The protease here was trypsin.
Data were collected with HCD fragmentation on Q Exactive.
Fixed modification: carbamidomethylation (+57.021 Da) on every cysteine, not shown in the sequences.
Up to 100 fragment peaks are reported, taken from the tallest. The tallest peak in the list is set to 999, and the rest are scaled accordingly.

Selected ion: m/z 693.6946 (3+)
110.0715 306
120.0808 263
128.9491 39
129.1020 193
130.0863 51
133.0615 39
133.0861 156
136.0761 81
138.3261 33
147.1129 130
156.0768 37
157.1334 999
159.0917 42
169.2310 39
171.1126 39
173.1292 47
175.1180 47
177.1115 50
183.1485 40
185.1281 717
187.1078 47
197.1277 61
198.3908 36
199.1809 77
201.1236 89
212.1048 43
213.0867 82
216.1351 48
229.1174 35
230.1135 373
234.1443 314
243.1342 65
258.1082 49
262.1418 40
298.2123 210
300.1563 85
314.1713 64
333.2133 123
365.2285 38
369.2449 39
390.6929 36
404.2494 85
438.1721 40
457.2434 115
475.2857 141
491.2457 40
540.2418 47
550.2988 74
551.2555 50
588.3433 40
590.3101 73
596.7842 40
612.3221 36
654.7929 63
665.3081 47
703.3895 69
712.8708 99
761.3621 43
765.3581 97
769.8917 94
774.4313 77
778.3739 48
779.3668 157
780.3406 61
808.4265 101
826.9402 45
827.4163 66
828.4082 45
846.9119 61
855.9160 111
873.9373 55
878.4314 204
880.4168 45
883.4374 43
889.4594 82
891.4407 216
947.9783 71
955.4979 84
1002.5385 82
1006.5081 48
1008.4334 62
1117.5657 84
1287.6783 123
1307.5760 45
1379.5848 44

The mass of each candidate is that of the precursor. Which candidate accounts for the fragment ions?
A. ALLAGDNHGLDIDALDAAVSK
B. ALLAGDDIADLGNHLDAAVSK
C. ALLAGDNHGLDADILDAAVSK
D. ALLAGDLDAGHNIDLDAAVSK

A fits best.

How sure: almost certain
Fragment assignments: 147.1129 = y(1), 234.1443 = y(2), 333.2133 = y(3), 404.2494 = y(4), 475.2857 = y(5), 590.3101 = y(6), 703.3895 = y(7), 774.4313 = y(8), 889.4594 = y(9), 1002.5385 = y(10), 1117.5657 = y(11), 1287.6783 = y(13), 712.8708 = y(14)++, 769.8917 = y(15)++, 827.4163 = y(16)++, 855.9160 = y(17)++, 891.4407 = y(18)++, 947.9783 = y(19)++, 185.1281 = b(2), 298.2123 = b(3), 369.2449 = b(4), 873.9373 = b(18)++, 129.1020 = y(1)-H2O, 130.0863 = y(1)-NH3, 216.1351 = y(2)-H2O, 846.9119 = y(17)-H2O++, 157.1334 = a(2), 171.1126 = GL internal, 187.1078 = VS internal, 201.1236 = LD-CO internal, 229.1174 = LD internal, 258.1082 = DAA internal, 300.1563 = IDA internal, 110.0715 = immonium H